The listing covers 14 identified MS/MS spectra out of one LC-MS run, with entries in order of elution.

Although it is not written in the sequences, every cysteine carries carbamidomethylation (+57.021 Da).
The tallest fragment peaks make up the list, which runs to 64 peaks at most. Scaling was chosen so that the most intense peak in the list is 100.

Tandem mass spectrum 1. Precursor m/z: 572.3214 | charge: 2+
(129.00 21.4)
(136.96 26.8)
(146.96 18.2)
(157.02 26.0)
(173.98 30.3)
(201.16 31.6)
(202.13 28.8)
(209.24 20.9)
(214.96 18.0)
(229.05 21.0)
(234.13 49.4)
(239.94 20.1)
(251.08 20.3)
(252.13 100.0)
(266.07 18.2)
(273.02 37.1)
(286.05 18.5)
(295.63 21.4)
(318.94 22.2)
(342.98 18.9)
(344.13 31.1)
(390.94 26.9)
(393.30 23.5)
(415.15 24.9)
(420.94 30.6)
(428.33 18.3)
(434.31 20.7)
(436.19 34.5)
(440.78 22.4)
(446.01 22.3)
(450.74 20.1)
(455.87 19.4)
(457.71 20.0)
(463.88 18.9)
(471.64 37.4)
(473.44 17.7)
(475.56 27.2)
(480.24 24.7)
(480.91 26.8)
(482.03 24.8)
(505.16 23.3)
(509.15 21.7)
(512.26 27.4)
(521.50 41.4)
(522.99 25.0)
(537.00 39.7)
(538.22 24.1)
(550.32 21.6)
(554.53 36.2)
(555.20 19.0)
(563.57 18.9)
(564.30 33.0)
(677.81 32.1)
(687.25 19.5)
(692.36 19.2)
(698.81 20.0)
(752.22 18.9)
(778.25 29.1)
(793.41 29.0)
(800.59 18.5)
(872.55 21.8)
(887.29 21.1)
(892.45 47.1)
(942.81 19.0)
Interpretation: NSAALHQAVPK(+8)
Certainty: almost certain
Explained intensity: 30%
What each peak is:
y2: 252.13
y5: 550.32
y6: 687.25
y7: 800.59
y8++: 436.19
y9++: 471.64
b3: 273.02
b4: 344.13
b8: 793.41
b9: 892.45
y2-H2O: 234.13
a2: 173.98
precursor-H2O++: 563.57
precursor-NH3++: 564.30

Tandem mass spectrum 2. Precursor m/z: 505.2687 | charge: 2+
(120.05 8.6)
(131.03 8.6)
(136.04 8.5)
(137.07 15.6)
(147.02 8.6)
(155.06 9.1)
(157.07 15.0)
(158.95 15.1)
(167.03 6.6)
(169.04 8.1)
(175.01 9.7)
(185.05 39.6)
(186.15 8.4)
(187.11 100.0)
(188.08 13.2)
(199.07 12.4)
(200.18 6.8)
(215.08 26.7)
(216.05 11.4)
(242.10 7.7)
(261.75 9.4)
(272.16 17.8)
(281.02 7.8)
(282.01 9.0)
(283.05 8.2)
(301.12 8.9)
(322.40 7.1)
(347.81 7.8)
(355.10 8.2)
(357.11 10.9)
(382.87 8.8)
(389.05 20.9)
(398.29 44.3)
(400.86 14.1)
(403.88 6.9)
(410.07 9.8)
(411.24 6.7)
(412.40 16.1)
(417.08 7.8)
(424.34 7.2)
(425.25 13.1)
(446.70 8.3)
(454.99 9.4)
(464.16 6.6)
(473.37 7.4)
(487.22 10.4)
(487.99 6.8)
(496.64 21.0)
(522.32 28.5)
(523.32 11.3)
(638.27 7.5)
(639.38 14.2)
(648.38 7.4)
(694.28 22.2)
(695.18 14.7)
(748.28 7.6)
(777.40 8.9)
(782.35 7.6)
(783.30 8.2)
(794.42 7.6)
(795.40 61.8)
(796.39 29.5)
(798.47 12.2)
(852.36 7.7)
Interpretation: TLTGDHLSR(+10)
Certainty: almost certain
Explained intensity: 46%
What each peak is:
y1: 185.05
y2: 272.16
y4: 522.32
y4++: 261.75
y6: 694.28
y6++: 347.81
y7: 795.40
y7++: 398.29
b2: 215.08
y1-H2O: 167.03
y7-H2O: 777.40
b4-H2O: 355.10
a2: 187.11
y4 iso1: 523.32
y7 iso1: 796.39

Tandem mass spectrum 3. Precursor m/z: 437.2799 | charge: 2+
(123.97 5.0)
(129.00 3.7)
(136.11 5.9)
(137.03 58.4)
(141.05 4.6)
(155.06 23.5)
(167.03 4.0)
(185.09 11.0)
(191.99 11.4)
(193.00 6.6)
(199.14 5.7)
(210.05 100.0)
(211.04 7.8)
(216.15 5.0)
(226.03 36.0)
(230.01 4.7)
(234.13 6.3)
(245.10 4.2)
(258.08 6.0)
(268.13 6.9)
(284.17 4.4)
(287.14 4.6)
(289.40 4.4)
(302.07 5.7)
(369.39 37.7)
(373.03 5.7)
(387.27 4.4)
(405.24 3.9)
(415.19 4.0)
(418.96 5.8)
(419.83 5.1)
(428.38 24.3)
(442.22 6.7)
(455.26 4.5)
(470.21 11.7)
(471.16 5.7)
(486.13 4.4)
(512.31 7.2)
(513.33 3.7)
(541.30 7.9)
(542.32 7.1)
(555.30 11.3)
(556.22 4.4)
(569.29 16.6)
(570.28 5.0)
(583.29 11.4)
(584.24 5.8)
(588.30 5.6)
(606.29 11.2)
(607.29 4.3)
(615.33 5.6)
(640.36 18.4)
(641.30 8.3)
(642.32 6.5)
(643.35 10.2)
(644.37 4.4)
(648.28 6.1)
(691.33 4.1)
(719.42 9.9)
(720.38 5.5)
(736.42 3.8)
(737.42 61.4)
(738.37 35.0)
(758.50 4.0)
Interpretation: K(+8)PAGPFIK(+8)
Certainty: almost certain
Explained intensity: 48%
What each peak is:
y1: 155.06
y2: 268.13
y3: 415.19
y4: 512.31
y5: 569.29
y6: 640.36
y7: 737.42
y7++: 369.39
b2: 234.13
b6: 606.29
b7: 719.42
y1-H2O: 137.03
b2-H2O: 216.15
b3-H2O: 287.14
b5-NH3: 442.22
b6-H2O: 588.30
precursor-H2O++: 428.38
y5 iso1: 570.28
b6 iso1: 607.29
y6 iso1: 641.30
y7 iso1: 738.37

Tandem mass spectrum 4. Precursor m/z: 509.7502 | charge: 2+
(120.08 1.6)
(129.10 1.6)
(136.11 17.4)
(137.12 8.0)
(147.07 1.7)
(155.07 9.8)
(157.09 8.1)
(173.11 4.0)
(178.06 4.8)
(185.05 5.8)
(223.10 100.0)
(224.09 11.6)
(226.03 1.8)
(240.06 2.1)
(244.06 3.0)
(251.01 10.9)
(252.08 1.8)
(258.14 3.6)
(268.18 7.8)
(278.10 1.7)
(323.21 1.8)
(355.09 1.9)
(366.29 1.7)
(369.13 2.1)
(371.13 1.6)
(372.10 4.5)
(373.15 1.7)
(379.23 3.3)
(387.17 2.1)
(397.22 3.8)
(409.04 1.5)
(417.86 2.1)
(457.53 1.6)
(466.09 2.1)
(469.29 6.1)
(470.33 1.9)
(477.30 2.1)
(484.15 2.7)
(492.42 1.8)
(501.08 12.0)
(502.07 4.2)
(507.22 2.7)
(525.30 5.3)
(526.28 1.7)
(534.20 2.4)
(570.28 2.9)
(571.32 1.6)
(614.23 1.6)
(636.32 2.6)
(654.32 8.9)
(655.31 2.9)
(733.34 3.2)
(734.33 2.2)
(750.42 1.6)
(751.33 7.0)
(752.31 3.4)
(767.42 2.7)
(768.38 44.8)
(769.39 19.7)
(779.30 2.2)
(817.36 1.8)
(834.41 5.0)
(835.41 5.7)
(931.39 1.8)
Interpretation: SYNEQEIK(+8)
Certainty: almost certain
Explained intensity: 61%
What each peak is:
y1: 155.07
y2: 268.18
y3: 397.22
y4: 525.30
y5: 654.32
y6: 768.38
b2: 251.01
y3-H2O: 379.23
y4-H2O: 507.22
y5-H2O: 636.32
b6-H2O: 733.34
a2: 223.10
Y immonium: 136.11
y4 iso1: 526.28
y5 iso1: 655.31
y6 iso1: 769.39

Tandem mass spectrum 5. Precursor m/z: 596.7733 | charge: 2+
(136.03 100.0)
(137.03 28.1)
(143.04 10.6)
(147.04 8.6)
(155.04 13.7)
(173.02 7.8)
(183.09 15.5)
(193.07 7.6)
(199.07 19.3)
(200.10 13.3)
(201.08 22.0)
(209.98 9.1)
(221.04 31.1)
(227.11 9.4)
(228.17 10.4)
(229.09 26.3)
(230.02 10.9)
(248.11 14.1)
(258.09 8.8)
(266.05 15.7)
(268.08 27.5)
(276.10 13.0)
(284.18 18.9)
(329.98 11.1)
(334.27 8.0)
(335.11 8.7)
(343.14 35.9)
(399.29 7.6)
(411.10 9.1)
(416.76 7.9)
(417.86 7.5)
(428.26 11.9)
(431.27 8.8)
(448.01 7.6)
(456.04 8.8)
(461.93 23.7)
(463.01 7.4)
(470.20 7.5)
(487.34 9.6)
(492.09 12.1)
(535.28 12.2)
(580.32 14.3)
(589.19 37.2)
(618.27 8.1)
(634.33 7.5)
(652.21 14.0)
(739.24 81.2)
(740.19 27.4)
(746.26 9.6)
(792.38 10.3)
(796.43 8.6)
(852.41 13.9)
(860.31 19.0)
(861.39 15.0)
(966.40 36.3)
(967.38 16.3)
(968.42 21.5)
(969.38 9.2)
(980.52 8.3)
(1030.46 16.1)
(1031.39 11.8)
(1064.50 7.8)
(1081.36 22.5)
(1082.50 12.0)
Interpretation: YGLNQM(ox)ADEK(+8)
Certainty: highly likely
Explained intensity: 10%
What each peak is:
y1: 155.04
y2: 284.18
y3: 399.29
y4: 470.20
b2: 221.04
b3: 334.27
b4: 448.01
b4-NH3: 431.27
a2: 193.07

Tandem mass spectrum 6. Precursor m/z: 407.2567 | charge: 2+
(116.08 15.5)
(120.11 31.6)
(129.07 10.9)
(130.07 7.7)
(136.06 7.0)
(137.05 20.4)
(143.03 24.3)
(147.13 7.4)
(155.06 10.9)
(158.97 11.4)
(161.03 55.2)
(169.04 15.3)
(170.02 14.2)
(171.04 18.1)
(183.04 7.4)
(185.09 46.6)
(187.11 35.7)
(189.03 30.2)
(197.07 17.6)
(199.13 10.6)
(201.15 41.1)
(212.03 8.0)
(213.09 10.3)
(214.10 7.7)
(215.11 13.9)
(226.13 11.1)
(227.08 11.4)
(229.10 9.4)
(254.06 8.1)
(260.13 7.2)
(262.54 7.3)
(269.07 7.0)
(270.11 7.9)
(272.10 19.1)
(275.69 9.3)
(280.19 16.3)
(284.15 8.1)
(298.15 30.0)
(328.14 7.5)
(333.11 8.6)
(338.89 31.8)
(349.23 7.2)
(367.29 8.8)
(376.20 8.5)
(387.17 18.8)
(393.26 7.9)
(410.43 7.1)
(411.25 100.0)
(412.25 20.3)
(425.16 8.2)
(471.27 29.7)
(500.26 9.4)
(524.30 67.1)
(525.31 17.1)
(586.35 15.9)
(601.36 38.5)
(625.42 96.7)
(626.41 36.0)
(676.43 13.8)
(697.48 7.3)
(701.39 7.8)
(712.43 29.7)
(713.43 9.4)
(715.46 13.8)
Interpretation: TSTIILR(+10)
Certainty: almost certain
Explained intensity: 48%
What each peak is:
y1: 185.09
y2: 298.15
y3: 411.25
y4: 524.30
y5: 625.42
y6: 712.43
b2: 189.03
y2-H2O: 280.19
y3-H2O: 393.26
b2-H2O: 171.04
b3-H2O: 272.10
a2: 161.03
y3 iso1: 412.25
y4 iso1: 525.31
y5 iso1: 626.41
y6 iso1: 713.43

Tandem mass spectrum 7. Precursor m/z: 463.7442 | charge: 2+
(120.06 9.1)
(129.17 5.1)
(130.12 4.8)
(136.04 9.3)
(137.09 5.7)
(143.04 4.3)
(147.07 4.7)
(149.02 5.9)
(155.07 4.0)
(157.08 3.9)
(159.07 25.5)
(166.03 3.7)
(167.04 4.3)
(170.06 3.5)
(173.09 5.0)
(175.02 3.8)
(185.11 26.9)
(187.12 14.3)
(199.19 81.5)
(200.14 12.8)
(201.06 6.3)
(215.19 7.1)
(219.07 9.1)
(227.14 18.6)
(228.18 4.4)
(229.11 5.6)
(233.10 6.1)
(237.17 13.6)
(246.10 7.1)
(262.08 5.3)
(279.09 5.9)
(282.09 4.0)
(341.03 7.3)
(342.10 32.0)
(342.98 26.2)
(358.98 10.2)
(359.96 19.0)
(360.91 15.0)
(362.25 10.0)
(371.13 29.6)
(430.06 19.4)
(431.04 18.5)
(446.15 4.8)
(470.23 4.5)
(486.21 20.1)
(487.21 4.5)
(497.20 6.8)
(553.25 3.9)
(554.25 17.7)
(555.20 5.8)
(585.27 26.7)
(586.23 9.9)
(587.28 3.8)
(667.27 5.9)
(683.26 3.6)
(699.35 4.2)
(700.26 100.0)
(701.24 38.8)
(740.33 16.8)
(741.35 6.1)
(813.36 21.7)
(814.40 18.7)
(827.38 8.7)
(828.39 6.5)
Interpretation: LLDVDADR(+10)
Certainty: almost certain
Explained intensity: 49%
What each peak is:
y1: 185.11
y3: 371.13
y4: 486.21
y5: 585.27
y6: 700.26
y7: 813.36
b2: 227.14
b3: 342.10
y1-H2O: 167.04
y2-H2O: 282.09
y6-NH3: 683.26
a2: 199.19
y4 iso1: 487.21
y5 iso1: 586.23
y6 iso1: 701.24

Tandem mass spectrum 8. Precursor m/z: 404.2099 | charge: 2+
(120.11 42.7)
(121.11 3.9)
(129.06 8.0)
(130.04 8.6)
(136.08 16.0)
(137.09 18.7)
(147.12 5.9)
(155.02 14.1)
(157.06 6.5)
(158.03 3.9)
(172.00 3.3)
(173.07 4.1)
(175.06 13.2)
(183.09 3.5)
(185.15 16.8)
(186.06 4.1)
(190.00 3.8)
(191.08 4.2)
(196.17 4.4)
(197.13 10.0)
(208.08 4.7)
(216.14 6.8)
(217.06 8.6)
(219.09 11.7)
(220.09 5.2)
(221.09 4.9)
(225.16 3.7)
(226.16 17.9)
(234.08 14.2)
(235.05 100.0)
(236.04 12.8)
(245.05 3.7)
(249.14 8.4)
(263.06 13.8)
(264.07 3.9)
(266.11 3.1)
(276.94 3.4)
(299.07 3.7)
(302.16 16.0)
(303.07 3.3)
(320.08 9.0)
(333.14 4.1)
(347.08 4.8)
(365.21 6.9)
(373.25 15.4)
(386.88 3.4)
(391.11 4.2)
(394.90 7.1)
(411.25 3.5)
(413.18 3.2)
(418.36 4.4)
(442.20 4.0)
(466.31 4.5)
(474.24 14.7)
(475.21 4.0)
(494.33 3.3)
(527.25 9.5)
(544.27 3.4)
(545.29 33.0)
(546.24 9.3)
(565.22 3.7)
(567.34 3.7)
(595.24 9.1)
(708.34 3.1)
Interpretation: DFATFAK(+8)
Certainty: almost certain
Explained intensity: 49%
What each peak is:
y1: 155.02
y2: 226.16
y3: 373.25
y4: 474.24
y5: 545.29
b2: 263.06
y1-H2O: 137.09
y2-H2O: 208.08
y5-H2O: 527.25
b2-H2O: 245.05
a2: 235.05
F immonium: 120.11
y4 iso1: 475.21
y5 iso1: 546.24

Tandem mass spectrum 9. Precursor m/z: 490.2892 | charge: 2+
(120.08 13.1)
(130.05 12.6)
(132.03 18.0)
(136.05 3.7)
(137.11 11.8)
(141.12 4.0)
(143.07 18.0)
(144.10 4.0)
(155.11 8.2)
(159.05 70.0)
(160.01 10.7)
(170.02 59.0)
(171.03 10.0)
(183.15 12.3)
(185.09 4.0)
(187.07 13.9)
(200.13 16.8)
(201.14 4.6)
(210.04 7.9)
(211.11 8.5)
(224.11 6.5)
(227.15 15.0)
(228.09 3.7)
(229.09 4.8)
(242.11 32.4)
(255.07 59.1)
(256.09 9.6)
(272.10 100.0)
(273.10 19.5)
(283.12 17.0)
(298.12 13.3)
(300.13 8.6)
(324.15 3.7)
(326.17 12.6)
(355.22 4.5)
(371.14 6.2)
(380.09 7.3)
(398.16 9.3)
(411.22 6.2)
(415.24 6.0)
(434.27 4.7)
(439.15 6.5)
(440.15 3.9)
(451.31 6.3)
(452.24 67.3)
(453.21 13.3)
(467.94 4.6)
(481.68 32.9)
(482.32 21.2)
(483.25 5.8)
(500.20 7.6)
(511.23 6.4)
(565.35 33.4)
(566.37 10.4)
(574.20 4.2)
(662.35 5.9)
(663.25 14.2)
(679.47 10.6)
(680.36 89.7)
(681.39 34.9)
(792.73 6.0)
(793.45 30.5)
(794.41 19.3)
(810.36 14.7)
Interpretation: WIDLPISK(+8)
Certainty: almost certain
Explained intensity: 48%
What each peak is:
y1: 155.11
y2: 242.11
y3: 355.22
y4: 452.24
y5: 565.35
y6: 680.36
y7: 793.45
b2: 300.13
b3: 415.24
y1-H2O: 137.11
y2-H2O: 224.11
y4-H2O: 434.27
y6-H2O: 662.35
a2: 272.10
y5++ or b2-NH3: 283.12
precursor-H2O++: 481.68
y4 iso1: 453.21
y5 iso1: 566.37
y6 iso1: 681.39
y7 iso1: 794.41

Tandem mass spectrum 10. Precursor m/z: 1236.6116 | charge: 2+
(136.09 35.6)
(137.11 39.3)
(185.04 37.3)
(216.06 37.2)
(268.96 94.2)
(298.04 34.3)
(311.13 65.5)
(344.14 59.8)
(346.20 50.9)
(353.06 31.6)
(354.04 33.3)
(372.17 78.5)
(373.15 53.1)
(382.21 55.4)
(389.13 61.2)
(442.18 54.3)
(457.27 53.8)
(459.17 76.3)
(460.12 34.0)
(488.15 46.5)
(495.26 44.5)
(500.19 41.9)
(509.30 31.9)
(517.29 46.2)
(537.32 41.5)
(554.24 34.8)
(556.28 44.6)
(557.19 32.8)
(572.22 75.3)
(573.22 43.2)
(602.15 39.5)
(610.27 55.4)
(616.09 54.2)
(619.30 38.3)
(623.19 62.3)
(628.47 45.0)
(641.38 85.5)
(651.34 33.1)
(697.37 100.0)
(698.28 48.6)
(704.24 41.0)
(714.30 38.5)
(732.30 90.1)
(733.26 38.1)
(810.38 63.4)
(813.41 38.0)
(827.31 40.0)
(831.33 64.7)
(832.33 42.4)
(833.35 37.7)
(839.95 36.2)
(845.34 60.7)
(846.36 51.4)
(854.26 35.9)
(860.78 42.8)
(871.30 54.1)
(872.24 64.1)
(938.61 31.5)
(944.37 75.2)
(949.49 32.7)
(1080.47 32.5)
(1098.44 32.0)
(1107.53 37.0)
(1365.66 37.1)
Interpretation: ISQQDCIVYPSENQLSDIINK(+8)
Certainty: almost certain
Explained intensity: 34%
What each peak is:
y3: 382.21
y4: 495.26
y5: 610.27
y6: 697.37
y7: 810.38
y8: 938.61
y12: 1365.66
b4: 457.27
b5: 572.22
b6: 732.30
b7: 845.34
b8: 944.37
b9: 1107.53
y1-H2O: 137.11
b3-H2O: 311.13
b5-H2O: 554.24
b7-H2O: 827.31
Y immonium: 136.09
y6 iso1: 698.28
b6 iso1: 733.26

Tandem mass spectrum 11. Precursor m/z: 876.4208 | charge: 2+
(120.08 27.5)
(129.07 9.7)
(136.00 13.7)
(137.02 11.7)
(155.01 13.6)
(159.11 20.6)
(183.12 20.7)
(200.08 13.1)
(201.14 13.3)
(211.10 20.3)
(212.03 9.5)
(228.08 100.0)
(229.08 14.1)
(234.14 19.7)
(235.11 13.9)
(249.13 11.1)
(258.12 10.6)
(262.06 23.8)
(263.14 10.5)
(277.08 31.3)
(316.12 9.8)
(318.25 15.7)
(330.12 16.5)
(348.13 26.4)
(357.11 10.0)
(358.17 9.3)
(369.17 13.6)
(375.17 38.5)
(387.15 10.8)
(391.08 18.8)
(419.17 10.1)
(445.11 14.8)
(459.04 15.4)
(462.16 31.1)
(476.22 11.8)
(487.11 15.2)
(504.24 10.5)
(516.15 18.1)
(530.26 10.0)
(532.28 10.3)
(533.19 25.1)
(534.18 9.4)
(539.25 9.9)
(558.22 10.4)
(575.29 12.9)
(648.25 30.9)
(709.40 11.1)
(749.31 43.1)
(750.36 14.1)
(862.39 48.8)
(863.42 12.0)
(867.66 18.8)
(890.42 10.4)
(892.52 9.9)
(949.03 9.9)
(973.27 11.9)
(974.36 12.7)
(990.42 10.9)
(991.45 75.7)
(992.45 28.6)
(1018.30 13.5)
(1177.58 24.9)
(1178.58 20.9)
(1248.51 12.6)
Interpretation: INFEAWELTDNTYK(+8)
Certainty: almost certain
Explained intensity: 59%
What each peak is:
y1: 155.01
y2: 318.25
y3: 419.17
y4: 533.19
y5: 648.25
y6: 749.31
y7: 862.39
y8: 991.45
y9: 1177.58
y10: 1248.51
b2: 228.08
b3: 375.17
b4: 504.24
b5: 575.29
b7: 890.42
b2-NH3: 211.10
b3-H2O: 357.11
b4-NH3: 487.11
b5-NH3: 558.22
a2: 200.08
a4: 476.22
precursor-H2O++: 867.66
F immonium: 120.08
Y immonium: 136.00
W immonium: 159.11
y4 iso1: 534.18
y6 iso1: 750.36
y7 iso1: 863.42
y8 iso1: 992.45
y9 iso1: 1178.58

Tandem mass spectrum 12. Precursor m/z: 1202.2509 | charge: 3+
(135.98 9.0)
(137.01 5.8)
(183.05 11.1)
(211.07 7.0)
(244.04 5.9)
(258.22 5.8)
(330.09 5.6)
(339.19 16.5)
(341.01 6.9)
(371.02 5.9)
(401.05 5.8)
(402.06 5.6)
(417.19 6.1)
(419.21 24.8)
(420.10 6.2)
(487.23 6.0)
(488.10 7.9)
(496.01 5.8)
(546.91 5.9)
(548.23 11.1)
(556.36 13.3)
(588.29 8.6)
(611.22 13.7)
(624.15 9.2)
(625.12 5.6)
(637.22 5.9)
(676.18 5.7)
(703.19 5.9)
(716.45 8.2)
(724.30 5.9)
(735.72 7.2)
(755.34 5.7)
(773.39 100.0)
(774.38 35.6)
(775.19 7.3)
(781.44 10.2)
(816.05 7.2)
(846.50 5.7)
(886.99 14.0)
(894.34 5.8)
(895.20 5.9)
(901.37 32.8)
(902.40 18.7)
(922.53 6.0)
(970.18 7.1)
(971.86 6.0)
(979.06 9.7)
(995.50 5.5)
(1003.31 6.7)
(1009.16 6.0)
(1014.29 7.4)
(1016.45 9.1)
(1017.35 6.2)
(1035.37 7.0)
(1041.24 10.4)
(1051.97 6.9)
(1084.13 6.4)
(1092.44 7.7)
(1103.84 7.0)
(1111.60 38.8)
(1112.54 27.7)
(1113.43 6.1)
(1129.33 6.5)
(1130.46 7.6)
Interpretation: SRGWTQWNNLISSNQNSYIDQPIQPQEPFR picked at isotope +1
Certainty: almost certain
Explained intensity: 52%
What each peak is:
y3: 419.21
y4: 548.23
y6: 773.39
y7: 901.37
y9: 1111.60
y9++: 556.36
b4: 487.23
b5: 588.29
b6: 716.45
b8: 1016.45
b9: 1130.46
b15++: 886.99
y6-H2O: 755.34
Y immonium: 135.98
y3 iso1: 420.10
y6 iso1: 774.38
b8 iso1: 1017.35
y9 iso1: 1112.54

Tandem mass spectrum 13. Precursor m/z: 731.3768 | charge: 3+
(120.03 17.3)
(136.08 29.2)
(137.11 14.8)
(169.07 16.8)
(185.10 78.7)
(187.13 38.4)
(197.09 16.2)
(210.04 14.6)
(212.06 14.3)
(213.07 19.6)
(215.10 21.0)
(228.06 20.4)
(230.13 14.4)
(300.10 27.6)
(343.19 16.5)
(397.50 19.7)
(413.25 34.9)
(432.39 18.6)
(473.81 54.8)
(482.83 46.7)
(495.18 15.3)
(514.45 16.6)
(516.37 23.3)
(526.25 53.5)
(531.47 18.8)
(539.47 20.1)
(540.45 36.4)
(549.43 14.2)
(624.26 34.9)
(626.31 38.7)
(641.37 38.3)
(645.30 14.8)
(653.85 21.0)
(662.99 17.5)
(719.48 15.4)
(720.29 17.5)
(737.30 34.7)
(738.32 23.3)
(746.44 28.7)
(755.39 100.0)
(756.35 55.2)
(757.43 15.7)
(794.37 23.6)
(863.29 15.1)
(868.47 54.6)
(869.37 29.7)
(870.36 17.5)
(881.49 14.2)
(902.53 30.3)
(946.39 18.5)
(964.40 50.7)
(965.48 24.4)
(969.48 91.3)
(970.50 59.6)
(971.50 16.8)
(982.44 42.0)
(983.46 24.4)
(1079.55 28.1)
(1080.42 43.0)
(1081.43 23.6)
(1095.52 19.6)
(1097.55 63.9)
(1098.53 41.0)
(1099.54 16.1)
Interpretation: DGK(+8)GEEIGSTIQTLNDLIDR(+10)
Certainty: almost certain
Explained intensity: 58%
What each peak is:
y1: 185.10
y2: 300.10
y3: 413.25
y4: 526.25
y5: 641.37
y6: 755.39
y7: 868.47
y8: 969.48
y9: 1097.55
y9++: 549.43
b5: 495.18
b6: 624.26
b7: 737.30
b8: 794.37
b10: 982.44
b11: 1095.52
b13++: 662.99
y9-H2O: 1079.55
b7-NH3: 720.29
b9-H2O: 863.29
b10-H2O++: 482.83
b11-H2O++: 539.47
b13-H2O++: 653.85
b14++ or y13-H2O++: 719.48
b9 or b17-H2O++: 881.49
y6 iso1: 756.35
y7 iso1: 869.37
y8 iso1: 970.50
b10 iso1: 983.46
y9 iso1: 1098.53

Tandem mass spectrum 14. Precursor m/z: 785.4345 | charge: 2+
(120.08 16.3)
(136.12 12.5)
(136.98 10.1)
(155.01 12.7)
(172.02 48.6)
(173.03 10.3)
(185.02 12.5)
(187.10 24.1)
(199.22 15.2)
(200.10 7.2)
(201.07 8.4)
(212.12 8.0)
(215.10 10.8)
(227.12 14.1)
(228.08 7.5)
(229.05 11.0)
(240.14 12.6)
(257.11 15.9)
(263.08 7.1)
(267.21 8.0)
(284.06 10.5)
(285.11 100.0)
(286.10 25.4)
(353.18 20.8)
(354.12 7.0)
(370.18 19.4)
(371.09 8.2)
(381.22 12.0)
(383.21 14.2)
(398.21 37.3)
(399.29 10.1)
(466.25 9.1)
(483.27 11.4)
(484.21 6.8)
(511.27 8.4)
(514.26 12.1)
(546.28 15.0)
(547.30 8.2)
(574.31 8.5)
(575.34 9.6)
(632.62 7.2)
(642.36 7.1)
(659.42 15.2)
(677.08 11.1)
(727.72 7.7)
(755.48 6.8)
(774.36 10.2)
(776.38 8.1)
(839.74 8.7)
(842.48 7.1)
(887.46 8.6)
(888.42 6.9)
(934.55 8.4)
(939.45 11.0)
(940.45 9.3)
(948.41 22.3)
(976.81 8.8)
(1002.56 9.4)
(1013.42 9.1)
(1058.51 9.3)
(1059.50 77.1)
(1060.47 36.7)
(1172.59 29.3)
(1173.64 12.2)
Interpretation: GNLLIGDLDLYVEK(+8)
Certainty: almost certain
Explained intensity: 56%
What each peak is:
y2: 284.06
y3: 383.21
y4: 546.28
y5: 659.42
y6: 774.36
y7: 887.46
y8: 1002.56
y9: 1059.50
y10: 1172.59
b2: 172.02
b3: 285.11
b4: 398.21
b5: 511.27
y5-NH3: 642.36
b4-NH3: 381.22
a3: 257.11
a4: 370.18
a5: 483.27
b2-NH3 or y1: 155.01
precursor-H2O++: 776.38
Y immonium: 136.12
b4 iso1: 399.29
y9 iso1: 1060.47
y10 iso1: 1173.64

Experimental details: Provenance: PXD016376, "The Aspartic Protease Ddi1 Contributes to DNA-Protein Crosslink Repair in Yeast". Taxonomy: Saccharomyces cerevisiae. The sample: material: chromatin fraction. The digestion used trypsin. Setup: Orbitrap Fusion, HCD. The fragment scans are low resolution (about ±0.5 m/z).